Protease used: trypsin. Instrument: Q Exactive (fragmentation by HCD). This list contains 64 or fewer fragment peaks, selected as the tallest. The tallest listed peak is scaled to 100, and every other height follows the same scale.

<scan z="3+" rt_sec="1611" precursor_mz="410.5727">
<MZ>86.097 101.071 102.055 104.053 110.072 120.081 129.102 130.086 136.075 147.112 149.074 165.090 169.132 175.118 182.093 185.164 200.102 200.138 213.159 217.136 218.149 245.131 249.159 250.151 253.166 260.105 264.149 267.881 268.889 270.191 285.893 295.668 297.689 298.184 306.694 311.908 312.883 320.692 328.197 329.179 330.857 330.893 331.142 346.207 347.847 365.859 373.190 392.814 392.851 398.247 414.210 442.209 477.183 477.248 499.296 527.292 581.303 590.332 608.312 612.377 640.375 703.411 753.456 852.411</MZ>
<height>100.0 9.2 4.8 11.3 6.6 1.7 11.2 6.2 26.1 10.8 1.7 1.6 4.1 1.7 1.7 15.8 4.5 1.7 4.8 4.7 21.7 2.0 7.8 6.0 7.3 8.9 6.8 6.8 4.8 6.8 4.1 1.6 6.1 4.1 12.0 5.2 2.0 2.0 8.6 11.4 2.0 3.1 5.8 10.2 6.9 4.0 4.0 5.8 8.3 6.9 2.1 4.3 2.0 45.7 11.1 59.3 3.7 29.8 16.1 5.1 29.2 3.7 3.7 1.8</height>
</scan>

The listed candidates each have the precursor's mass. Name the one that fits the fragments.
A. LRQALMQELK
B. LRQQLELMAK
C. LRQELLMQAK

C fits best. Matched b and y ions stand at 3 for A, 4 for B and 14 for C.

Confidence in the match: 99%
Explained peaks: 147.112: y1, 218.149: y2, 346.207: y3, 477.248: y4, 590.332: y5, 295.668: y5^2+, 703.411: y6, 270.191: b2, 398.247: b3, 527.292: b4, 264.149: b4^2+, 640.375: b5, 320.692: b5^2+, 753.456: b6, 129.102: y1-18, 130.086: y1-17, 200.138: y2-18, 328.197: y3-18, 329.179: y3-17, 253.166: b2-17, 499.296: a4, 612.377: a5, 200.102: QA internal, 217.136: LM-28 internal, 245.131: LM internal, 260.105: MQ internal, 331.142: MQA internal, 373.190: LMQ internal, 414.210: RQE internal, 86.097: imm L/I, 101.071: imm Q, 102.055: imm E, 104.053: imm M